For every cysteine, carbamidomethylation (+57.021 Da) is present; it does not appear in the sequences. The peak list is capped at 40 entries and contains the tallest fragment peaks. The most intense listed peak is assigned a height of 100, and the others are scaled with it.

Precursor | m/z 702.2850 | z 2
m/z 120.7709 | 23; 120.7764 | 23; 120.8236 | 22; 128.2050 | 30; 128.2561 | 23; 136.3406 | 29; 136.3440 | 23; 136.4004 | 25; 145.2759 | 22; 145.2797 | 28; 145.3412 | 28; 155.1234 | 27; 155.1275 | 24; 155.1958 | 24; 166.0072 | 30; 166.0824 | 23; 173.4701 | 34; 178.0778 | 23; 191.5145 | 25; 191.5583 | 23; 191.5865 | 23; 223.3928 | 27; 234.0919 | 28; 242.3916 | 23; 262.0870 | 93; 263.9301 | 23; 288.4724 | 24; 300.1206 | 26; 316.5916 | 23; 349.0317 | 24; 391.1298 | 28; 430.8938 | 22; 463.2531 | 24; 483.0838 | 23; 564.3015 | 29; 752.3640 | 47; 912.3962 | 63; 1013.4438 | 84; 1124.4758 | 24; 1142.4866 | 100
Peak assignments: 463.2531 = y4, 564.3015 = y5, 752.3640 = y7, 912.3962 = y8, 1013.4438 = y9, 1142.4866 = y10, 262.0870 = b2, 391.1298 = b3, 1124.4758 = y10-H2O, 234.0919 = a2
Plausible peptides:
- TCETCGMTTTNK, 0.99
Modifications: only the fixed ones
Chemical formula: C52H90N16O23S3
Theoretical neutral mass: 1402.5527 Da
Error: +2.0 ppm
Share of listed intensity explained: 41%
Bond coverage: 6 of 11
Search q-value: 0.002
Taxon: Kuenenia stuttgartiensis
Neutral mass: 1402.555 Da
Peptide ends: one end was not made by the enzyme
Residues whose order the peaks leave open: T1-C2, G6-M7, T9-K12

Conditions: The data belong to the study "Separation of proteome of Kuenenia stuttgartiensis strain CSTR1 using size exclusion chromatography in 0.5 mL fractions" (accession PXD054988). The specimen is from Candidatus Kuenenia stuttgartensis. Sample details: run type: fraction series; strain: CSTR1; material: cell extract; extract: size exclusion fraction F3 (0.5 mL); fraction: F3. Proteins were subjected to digestion with trypsin. Which instrument and fragmentation? Orbitrap Fusion and HCD.